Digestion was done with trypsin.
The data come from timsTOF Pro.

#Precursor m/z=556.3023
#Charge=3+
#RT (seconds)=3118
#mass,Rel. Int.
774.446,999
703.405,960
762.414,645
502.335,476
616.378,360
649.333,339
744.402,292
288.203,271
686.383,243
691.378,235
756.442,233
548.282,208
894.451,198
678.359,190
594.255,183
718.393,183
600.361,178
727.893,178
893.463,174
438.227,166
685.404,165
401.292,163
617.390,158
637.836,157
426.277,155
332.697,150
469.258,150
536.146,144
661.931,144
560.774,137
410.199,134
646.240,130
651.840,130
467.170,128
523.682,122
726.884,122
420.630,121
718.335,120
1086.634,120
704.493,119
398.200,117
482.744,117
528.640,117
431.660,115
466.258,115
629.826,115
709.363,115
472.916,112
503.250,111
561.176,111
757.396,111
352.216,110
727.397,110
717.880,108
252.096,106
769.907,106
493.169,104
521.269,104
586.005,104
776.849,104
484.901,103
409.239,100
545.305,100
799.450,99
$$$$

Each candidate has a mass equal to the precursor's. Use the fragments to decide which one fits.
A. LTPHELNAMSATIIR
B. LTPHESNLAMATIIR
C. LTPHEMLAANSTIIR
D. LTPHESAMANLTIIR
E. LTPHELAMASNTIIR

Candidate E: LTPHELAMASNTIIR. Counting the matched b and y ions gives 7 for A, 6 for B, 10 for C, 6 for D and 13 for E.

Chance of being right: 99%
Identified fragments: 288.203 is y2 | 401.292 is y3 | 438.227 is b8-H2O++ | 482.744 is b9++ | 502.335 is y4 | 545.305 is y10++ | 548.282 is internal-PHELA | 616.378 is y5 | 678.359 is y12++ | 685.404 is y6-H2O | 686.383 is y6-NH3 | 691.378 is b6 | 703.405 is y6 | 717.880 is y13-H2O++ | 726.884 is y13++ | 744.402 is b7-H2O | 756.442 is y7-H2O | 762.414 is b7 | 774.446 is y7 | 893.463 is b8